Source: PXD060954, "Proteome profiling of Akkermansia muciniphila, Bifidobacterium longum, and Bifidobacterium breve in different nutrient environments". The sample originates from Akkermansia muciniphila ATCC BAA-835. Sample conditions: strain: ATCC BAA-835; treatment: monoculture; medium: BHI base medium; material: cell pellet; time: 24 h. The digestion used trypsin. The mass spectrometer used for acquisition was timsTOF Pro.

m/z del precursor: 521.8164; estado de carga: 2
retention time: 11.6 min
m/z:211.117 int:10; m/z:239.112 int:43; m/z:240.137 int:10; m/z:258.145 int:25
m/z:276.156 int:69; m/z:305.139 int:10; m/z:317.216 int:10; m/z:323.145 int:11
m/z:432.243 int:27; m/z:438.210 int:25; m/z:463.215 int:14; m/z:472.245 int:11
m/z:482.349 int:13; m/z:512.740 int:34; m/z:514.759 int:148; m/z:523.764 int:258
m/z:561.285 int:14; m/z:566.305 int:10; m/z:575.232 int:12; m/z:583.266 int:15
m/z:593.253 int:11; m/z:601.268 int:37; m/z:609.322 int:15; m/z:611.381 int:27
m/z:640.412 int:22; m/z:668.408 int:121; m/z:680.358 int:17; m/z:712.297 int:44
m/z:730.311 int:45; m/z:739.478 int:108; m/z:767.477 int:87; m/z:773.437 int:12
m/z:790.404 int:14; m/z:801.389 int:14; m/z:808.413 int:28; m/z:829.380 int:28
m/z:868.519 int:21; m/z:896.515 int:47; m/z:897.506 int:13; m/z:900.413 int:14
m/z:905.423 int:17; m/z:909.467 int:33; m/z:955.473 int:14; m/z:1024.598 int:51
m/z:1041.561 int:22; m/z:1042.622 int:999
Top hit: RIVIEGVEK
Confidence in the match: confident
Modifications: none | Chemical formula: C46H83N13O14 | Intensity explained: 60% | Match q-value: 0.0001 | From protein: UDP-N-acetylglucosamine 1-carboxyvinyltransferase (murA, B2UNJ3) | Taxon: Akkermansia muciniphila | Observed mass: 1041.618 Da
Explained peaks:
ion	m/z
prec	1042.622
b6	668.408
a7	739.478
b7	767.477
y2	276.156
b8	896.515
y4	432.243
b5	611.381
y2-H2O	258.145
a6	640.412
y8-H2O	868.519
y5	561.285
b4	482.349
y7	773.437